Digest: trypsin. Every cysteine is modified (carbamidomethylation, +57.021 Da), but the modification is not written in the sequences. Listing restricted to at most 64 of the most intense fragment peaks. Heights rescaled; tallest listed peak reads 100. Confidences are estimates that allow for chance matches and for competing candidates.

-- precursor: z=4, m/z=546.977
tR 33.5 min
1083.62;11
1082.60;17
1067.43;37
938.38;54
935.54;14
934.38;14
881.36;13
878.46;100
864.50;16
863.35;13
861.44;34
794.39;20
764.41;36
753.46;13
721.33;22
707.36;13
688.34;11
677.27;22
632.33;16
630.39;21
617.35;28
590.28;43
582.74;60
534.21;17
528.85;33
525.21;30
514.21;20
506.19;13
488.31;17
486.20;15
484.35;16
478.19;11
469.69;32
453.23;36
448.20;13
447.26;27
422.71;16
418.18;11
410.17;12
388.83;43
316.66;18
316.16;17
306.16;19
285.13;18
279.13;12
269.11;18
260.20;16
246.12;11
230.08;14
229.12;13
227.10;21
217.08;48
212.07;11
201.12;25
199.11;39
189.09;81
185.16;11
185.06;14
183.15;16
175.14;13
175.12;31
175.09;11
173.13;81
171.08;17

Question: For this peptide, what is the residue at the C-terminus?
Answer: Residue: arginine (R).

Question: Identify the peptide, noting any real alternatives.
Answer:
- DNFHYWASPEGCMHFMR (prob. 99%)

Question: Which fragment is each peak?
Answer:
mz,ion
175.12,y1
212.07,b2-18
230.08,b2
306.16,y2
388.83,y9^3
448.20,internal FHY
453.23,y3
469.69,y7^2
514.21,b4
525.21,y8-18^2
534.21,y8^2
582.74,y9^2
590.28,y4
677.27,b5
721.33,y5
863.35,b6
881.36,y6
934.38,b7
938.38,y7
1067.43,y8
Another precursor seems to contribute: SENFEDLLK (2+), giving b2 217.08, y2 260.20, y4 488.31, y5 617.35, y6 764.41, y7 878.46